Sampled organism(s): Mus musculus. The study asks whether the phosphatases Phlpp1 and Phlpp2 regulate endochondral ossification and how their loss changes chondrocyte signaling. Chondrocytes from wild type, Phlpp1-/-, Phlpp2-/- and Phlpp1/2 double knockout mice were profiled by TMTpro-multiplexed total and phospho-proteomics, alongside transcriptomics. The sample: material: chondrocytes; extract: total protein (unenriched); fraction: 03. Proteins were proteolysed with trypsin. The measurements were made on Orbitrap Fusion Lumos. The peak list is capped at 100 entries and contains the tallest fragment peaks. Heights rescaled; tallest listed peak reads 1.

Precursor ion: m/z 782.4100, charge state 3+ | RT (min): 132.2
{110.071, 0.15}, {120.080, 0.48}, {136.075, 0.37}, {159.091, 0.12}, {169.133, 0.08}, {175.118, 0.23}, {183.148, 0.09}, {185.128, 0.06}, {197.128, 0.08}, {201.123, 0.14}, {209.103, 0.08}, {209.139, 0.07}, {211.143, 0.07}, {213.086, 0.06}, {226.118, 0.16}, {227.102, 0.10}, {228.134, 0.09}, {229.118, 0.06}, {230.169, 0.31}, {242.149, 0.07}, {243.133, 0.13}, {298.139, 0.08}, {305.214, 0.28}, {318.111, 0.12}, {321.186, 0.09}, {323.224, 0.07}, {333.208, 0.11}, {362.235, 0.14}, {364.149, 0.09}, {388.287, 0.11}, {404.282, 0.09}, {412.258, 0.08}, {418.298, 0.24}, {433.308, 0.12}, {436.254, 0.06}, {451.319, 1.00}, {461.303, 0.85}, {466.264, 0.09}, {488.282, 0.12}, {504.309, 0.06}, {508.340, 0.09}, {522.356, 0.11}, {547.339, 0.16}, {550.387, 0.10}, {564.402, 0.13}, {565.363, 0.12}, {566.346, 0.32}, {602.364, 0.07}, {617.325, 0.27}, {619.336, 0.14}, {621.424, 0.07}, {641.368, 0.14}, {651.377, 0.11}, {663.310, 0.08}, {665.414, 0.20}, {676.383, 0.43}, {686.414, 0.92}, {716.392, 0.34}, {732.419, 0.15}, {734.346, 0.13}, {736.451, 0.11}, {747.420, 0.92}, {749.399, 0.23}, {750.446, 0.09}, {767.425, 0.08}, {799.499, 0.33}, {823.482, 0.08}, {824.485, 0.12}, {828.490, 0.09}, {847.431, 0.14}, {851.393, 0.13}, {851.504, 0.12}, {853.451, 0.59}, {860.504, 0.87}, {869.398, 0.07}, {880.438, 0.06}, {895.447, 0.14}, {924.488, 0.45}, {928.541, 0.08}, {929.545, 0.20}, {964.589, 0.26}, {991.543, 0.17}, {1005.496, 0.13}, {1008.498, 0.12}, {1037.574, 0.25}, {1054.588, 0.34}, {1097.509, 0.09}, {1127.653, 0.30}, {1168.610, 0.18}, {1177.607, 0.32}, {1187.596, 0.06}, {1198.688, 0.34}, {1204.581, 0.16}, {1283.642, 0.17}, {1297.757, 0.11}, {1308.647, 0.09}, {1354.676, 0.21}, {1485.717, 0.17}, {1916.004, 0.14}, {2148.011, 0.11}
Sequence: [+304.2071]-LEEALMADMLAHVEELAR (99%)
Mods: a TMTpro tag on the N-terminus | Elemental formula: C95[13C]7H170N24[15N]2O32S2 | Mass error: -0.4 ppm | Matched intensity: 34% | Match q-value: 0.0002 | From protein: Methyl-CpG-binding domain protein 3 (Mbd3, Q9Z2D8) | Protein positions: 239-256 | Protein's organism: Mus musculus | Order not shown by the fragments: E15-A17
Fragment assignments:
175.118 y1
488.282 y4
617.325 y5
716.392 y6
853.451 y7
924.488 y8
1037.574 y9
1168.610 y10
1283.642 y11
1354.676 y12
1485.717 y13
418.298 b1
547.339 b2
676.383 b3
747.420 b4
860.504 b5
991.543 b6
1177.607 b8
1308.647 b9
318.111 int MAD
110.071 H immonium
305.214 intact tag